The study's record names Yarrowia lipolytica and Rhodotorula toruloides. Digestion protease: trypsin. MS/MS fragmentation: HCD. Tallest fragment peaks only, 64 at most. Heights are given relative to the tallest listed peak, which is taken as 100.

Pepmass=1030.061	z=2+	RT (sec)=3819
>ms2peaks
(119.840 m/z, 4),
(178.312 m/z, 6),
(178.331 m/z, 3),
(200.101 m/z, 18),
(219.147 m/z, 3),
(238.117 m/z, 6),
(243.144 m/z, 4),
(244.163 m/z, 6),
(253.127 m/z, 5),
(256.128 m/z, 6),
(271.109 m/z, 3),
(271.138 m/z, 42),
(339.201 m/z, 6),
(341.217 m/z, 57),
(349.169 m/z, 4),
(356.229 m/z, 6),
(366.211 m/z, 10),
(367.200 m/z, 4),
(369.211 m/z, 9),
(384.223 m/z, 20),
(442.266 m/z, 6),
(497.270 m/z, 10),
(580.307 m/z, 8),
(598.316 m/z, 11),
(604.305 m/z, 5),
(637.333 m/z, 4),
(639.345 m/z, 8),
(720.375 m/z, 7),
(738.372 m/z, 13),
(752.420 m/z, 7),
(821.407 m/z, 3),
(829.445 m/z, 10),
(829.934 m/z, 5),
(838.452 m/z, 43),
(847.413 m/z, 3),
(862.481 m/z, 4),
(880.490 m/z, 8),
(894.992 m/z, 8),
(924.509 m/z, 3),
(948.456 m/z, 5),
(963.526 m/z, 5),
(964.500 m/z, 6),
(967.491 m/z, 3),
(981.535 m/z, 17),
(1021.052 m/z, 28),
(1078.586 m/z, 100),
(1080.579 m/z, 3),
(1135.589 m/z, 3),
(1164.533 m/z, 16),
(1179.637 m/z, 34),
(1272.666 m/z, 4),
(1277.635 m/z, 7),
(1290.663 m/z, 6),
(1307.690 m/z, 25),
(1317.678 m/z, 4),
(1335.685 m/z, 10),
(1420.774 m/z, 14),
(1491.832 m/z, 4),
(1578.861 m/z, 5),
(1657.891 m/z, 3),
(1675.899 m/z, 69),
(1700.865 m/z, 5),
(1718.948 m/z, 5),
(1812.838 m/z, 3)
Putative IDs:
1. QAALPSALQTPGPNSALTPPK | 99%
Molecular formula: C91H151N25O29
Share of listed intensity explained: 83%
Bonds covered: 14 of 20
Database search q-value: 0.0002
Observed mass: 2058.107 Da
Order taken from the database: Q1-A2, P13-L17, P20-K21
Peak annotations: 244.16 [y2], 341.22 [y3], 442.27 [y4], 924.51 [y9], 1179.64 [y12], 1307.69 [y13], 1420.77 [y14], 1491.83 [y15], 1578.86 [y16], 1675.90 [y17], 838.45 [y17++], 894.99 [y18++], 200.10 [b2], 271.14 [b3], 384.22 [b4], 639.35 [b7], 752.42 [b8], 880.49 [b9], 981.54 [b10], 1078.59 [b11], 1135.59 [b12], 1290.66 [y13-NH3], 1657.89 [y17-H2O], 829.45 [y17-H2O++], 829.93 [y17-NH3++], 253.13 [b3-H2O], 366.21 [b4-H2O], 367.20 [b4-NH3], 862.48 [b9-H2O], 963.53 [b10-H2O], 964.50 [b10-NH3], 1700.87 [b18-H2O], 243.14 [a3], 356.23 [a4], 1021.05 [p-H2O++], 238.12 [int. PSA-H2O], 256.13 [int. PSA], 369.21 [int. ALPS], 497.27 [int. PSALQ], 598.32 [int. PSALQT]